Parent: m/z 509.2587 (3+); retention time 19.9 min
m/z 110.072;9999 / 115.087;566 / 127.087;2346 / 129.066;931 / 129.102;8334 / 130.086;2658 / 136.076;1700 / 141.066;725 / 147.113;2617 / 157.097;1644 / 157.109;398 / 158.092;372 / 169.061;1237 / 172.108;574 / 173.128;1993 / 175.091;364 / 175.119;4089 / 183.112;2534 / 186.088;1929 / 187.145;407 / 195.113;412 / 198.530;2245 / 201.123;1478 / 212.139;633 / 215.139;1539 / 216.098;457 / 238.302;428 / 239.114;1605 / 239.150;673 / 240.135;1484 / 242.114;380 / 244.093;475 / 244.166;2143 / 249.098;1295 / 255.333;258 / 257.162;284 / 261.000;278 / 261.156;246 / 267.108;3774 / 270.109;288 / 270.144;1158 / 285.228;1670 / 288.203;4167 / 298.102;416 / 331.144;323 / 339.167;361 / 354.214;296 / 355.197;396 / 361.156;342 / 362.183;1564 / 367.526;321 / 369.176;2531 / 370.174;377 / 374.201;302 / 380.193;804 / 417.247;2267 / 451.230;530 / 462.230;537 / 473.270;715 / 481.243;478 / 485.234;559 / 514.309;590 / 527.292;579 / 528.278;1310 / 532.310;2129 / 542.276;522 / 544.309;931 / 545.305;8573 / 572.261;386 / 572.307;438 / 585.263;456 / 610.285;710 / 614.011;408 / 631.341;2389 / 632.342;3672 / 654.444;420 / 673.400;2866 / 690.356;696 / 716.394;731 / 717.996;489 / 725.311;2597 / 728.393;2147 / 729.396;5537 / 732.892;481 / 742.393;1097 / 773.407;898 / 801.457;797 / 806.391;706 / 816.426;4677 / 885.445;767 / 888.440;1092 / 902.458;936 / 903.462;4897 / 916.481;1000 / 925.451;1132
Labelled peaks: [(175.12, "y1 +R"), (288.20, "y2 +I"), (417.25, "y3 +E"), (545.31, "y4 +Q"), (673.40, "y5 +K"), (801.46, "y6 +Q"), (916.48, "y7 +D"), (267.11, "b2 +HE"), (380.19, "b3 +L"), (481.24, "b4 +T"), (610.29, "b5 +E"), (725.31, "b6 +D"), (157.11, "y1-H2O"), (158.09, "y1-NH3"), (527.29, "y4-H2O"), (528.28, "y4-NH3"), (249.10, "b2-H2O"), (362.18, "b3-H2O"), (239.11, "a2"), (110.07, "imm H")]
ID: HELTEDQKQEIR, 0.99
Elemental formula: C63H104N20O24 | Precursor error: +0.7 ppm | Share of listed intensity explained: 34% | Backbone bonds with an ion: 10 of 11 | Organism: Schistosoma mansoni | Precursor neutral mass: 1524.754 Da
Likely interfering peptide: ISSPSATQPK, 2+, precursor 508.28. Ions: y1 147.11, b2 201.12, y2 244.17, y4 473.27, y5 544.31, y6 631.34, y7 728.39, y9 902.46

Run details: Material from Schistosoma mansoni was analysed. Experimental condition: material: esophageal fragment; time: adult, 45 days after mouse infection. Peptides were generated by digestion with trypsin.